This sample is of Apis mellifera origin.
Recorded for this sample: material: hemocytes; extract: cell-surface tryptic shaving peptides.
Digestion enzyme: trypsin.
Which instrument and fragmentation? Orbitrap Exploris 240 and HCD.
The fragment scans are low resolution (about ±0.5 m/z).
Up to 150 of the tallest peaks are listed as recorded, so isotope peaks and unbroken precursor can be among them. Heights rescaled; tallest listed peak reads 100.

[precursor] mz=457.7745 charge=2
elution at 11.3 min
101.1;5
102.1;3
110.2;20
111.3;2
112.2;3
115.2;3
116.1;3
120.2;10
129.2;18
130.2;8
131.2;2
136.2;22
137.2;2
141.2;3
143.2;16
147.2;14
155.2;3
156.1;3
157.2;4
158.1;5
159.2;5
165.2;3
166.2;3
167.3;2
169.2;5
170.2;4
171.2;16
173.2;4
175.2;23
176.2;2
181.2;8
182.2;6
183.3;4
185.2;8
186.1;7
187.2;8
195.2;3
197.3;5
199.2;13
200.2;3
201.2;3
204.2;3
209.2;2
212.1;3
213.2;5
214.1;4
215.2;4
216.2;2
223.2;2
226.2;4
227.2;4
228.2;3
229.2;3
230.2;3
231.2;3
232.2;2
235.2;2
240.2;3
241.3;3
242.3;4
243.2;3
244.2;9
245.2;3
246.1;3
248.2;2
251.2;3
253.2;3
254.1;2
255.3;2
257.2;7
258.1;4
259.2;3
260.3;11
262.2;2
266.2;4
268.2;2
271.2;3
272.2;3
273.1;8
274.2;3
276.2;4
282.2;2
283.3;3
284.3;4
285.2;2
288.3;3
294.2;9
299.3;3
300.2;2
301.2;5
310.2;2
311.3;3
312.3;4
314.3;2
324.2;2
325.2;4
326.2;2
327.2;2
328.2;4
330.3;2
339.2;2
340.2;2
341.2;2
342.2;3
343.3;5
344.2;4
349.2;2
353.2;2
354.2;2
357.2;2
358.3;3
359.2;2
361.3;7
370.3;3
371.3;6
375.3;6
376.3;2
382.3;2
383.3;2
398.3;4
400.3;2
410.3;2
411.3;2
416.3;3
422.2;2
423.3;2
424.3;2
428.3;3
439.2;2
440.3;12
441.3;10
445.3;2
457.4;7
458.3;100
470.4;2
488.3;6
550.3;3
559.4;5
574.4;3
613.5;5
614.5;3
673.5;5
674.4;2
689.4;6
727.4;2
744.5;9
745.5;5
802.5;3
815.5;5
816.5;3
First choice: VAANAIVTR (99%)
Mods: none
Theoretical neutral mass: 913.5345 Da
Error: -0.1 ppm
Share of listed intensity explained: 15%
Stretches of unproven order: none
Ion assignments:
175.2 y1
171.2 b2
143.2 a2
744.5 y7
375.3 y3
488.3 y4
559.4 y5
673.5 y6
815.5 y8
745.5 y7 M+1
242.3 b3
276.2 y2
816.5 y8 M+1
674.4 y6 M+1
376.3 y3 M+1